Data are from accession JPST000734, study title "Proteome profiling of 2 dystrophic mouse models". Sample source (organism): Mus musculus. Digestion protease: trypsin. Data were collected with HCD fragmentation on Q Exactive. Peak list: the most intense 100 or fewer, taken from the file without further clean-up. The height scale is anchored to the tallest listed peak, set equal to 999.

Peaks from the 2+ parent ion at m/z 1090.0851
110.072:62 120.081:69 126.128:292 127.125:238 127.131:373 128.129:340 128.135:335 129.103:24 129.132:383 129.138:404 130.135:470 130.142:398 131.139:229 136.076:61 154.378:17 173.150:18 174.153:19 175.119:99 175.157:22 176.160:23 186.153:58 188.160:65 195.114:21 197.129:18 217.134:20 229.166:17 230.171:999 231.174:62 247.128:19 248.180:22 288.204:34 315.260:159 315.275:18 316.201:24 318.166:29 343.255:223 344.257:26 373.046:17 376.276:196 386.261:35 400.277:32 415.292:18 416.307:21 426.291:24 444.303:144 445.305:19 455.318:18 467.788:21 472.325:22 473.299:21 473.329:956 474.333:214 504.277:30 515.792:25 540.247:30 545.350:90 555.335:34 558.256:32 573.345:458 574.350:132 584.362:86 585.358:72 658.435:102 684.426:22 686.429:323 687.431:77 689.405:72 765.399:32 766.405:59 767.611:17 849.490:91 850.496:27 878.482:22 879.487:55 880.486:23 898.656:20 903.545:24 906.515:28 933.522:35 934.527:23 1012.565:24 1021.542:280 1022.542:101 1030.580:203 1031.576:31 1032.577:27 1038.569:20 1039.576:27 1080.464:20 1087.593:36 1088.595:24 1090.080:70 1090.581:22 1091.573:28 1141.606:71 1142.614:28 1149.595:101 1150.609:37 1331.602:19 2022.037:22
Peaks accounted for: immonium F 120.081, reporter 126.128, reporter 127.125, reporter 127.131, reporter 128.129, reporter 128.135, reporter 129.132, reporter 129.138, reporter 130.135, reporter 130.142, reporter 131.139, immonium Y 136.076, int. PP 195.114, tag ion 230.171, tag ion isotope 231.174, a1 315.260, b1 343.255, b1 isotope 344.257, y1 376.276, a2 416.307, b2-H2O 426.291, b2 444.303, b2 isotope 445.305, y2-H2O 455.318, y2 473.329, y2 isotope 474.333, y7(2+) 515.792, a3 545.350, b3-H2O 555.335, int. PPFSE 558.256, b3 573.345, b3 isotope 574.350, y3-H2O 584.362, a4 658.435, b4 686.429, b4 isotope 687.431, y4 689.405, b5 849.490, b5 isotope 850.496, b6 906.515, y6 933.522, y6 isotope 934.527, y7-H2O 1012.565, b7 1021.542, b7 isotope 1022.542, y7 1030.580, y7 isotope 1031.576, y7 2nd isotope 1032.577, y8-NH3 1141.606, y8-NH3 isotope 1142.614, b8 1149.595
Peptide candidates:
1) [+229.1629]-LTELYGDQPPFSEPK[+229.1629] (0.90)
PTMs: a TMT 6/10/11-plex tag on the N-terminus and a TMT 6/10/11-plex tag on K15
Monoisotopic mass: 2178.1614 Da
Intensity explained: 86%
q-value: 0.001
Precursor neutral mass: 2178.156 Da
Order not shown by the fragments: P10-F11, S12-E13